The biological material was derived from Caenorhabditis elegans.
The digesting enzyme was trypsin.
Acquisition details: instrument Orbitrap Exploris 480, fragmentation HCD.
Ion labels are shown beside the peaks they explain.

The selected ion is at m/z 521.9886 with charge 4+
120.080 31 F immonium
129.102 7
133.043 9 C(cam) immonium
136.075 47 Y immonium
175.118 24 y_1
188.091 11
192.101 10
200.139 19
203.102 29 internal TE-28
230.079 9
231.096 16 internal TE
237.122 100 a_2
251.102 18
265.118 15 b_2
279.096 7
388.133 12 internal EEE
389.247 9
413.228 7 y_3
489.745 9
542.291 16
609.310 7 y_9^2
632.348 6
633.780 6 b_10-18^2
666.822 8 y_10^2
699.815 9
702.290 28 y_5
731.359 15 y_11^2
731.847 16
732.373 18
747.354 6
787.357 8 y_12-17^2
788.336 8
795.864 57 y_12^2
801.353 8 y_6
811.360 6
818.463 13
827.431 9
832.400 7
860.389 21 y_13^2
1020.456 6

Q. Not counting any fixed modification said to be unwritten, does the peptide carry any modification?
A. Yes. Modification list: carbamidomethylation on C12.

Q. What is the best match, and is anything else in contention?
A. TYTEEEDRFLVC(+57.02)ETHR (confident)